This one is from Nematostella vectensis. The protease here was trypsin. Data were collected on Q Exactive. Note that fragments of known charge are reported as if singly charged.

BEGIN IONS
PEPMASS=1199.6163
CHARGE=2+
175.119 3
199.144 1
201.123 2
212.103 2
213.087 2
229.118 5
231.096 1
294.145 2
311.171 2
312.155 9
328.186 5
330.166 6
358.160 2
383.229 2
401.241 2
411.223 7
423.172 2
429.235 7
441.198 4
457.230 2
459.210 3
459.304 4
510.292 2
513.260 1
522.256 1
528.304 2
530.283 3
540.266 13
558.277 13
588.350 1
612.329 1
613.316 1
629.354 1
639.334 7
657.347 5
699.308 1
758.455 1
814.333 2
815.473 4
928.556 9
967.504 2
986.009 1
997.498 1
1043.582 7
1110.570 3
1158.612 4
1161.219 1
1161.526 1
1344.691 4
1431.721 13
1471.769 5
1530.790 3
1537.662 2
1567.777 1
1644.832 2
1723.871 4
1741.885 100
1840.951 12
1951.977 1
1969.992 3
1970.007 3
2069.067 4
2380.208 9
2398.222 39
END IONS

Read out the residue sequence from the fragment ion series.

The uncharged mass of the precursor at m/z 1199.6163 (2+) is 2397.218 Da.

y series, reading in from the C-terminus, initial value water plus a proton (19.018):
y1 175.119: +156.101 = R
y? 459.304: +284.185 = a gap, perhaps K + R
y? 588.350: +129.046 = E
y? 758.455: +170.105 = a gap, perhaps A + V, or G + L/I
y? 815.473: +57.018 = G
y? 928.556: +113.083 = L/I
y? 1043.582: +115.026 = D
y? 1158.612: +115.030 = D
y? 1344.691: +186.079 = W
y? 1431.721: +87.030 = S
y? 1530.790: +99.069 = V
y? 1644.832: +114.042 = N
y? 1741.885: +97.053 = P
y? 1840.951: +99.066 = V
y? 1969.992: +129.041 = E
y? 2069.067: +99.075 = V
MH+ exceeds the last y ion by 329.16, corresponding to residues left unassigned

The b series goes from the N-terminus, and its starting value is a proton (1.007):
b2 231.096: +230.089 = a gap, perhaps E + T
b3 330.166: +99.070 = V
b4 429.235: +99.069 = V
b5 558.277: +129.042 = E
b6 657.347: +99.070 = V
b? 967.504: +310.157 = residues left unassigned

That gives [230.089]VVEVPNVSWDDLG[170.105]E[284.185]R; these steps do not settle the rest. I and L are not distinguished.

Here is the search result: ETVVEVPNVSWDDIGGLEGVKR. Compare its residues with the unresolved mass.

230.089 = ET (calculated 230.090)
170.105 = GL (calculated 170.106)
284.185 = GVK (calculated 284.185)
The whole peptide comes to 2397.218 Da, against 2397.218 measured.

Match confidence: 99%
Peak identities:
m/z 175.12: y1
m/z 199.14: internal VV
m/z 201.12: internal TV
m/z 212.10: internal PN
m/z 213.09: b2-H2O
m/z 229.12: internal VE
m/z 231.10: b2
m/z 311.17: internal VPN
m/z 312.16: b3-H2O
m/z 328.19: internal VVE
m/z 330.17: b3
m/z 401.24: a4
m/z 411.22: b4-H2O
m/z 429.24: b4
m/z 459.30: y4
m/z 530.28: a5
m/z 540.27: b5-H2O
m/z 558.28: b5
m/z 588.35: y5
m/z 629.35: a6
m/z 639.33: b6-H2O
m/z 657.35: b6
m/z 699.31: internal PNVSWD
m/z 758.46: y7
m/z 815.47: y8
m/z 928.56: y9
m/z 967.50: b9
m/z 1043.58: y10
m/z 1158.61: y11
m/z 1344.69: y12
m/z 1431.72: y13
m/z 1530.79: y14
m/z 1644.83: y15
m/z 1723.87: y16-H2O
m/z 1741.89: y16
m/z 1840.95: y17
m/z 1951.98: y18-H2O
m/z 1969.99: y18
m/z 2069.07: y19
m/z 2398.22: prec